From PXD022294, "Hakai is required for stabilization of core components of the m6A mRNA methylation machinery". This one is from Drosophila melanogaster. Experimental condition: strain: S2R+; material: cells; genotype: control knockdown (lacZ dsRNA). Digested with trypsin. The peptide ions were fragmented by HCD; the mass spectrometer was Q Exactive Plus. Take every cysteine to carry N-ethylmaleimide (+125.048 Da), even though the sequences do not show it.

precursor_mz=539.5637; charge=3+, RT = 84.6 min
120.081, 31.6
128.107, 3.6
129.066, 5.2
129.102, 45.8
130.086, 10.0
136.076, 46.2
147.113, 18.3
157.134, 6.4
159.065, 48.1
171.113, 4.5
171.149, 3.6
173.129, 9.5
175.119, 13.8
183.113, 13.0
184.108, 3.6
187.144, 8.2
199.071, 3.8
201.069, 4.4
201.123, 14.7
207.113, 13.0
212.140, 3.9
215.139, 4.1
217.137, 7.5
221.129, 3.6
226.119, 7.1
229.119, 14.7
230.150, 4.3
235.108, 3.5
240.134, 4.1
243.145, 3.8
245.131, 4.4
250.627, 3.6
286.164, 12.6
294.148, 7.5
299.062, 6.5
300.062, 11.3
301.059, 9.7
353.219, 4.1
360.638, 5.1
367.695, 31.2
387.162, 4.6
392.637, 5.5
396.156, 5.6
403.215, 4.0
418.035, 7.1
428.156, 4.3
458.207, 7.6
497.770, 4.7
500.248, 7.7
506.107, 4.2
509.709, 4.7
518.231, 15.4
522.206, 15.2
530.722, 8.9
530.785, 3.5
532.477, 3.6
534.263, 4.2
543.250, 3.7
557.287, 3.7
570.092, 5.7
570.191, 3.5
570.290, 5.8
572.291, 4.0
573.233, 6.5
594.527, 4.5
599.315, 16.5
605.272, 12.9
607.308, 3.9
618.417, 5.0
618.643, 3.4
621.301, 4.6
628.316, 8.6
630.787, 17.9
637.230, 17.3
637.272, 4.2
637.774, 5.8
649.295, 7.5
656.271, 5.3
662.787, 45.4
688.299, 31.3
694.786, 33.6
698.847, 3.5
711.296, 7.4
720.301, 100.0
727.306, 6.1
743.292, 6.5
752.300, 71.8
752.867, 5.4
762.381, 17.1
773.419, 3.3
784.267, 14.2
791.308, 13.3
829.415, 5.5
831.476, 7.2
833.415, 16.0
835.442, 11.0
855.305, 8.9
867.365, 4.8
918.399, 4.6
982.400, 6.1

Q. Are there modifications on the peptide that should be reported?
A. Affirmative: oxidation on M8 and oxidation on M11.

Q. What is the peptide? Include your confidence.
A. LDDRVYAM[+15.9949]DCM[+15.9949]K, secure, 99%

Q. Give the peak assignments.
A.
129.102 → y1-H2O
130.086 → y1-NH3
136.076 → imm Y
147.113 → y1
201.123 → a2
229.119 → b2
230.150 → y2-CH4SO
250.627 → b4²⁺
294.148 → y2
360.638 → y5-CH4SO²⁺
387.162 → int. DDR
392.637 → y5²⁺
396.156 → y6-CH4SO²⁺
428.156 → y6²⁺
458.207 → y3-CH4SO
500.248 → b4
518.231 → p-CH4SO³⁺
522.206 → y3
573.233 → y4-CH4SO
599.315 → b5
605.272 → y9-CH4SO²⁺
637.230 → y4
637.272 → y9²⁺
637.774 → y9²⁺ 13C
662.787 → y10-CH4SO²⁺
694.786 → y10²⁺
720.301 → y11-CH4SO²⁺
743.292 → y11-H2O²⁺
752.300 → y11²⁺
762.381 → b6
784.267 → y5
791.308 → y6-CH4SO
833.415 → b7
855.305 → y6

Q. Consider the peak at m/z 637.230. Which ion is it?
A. Ion y4 is the peak at m/z 637.230: the last 4 residues (DCMK), charge 1+.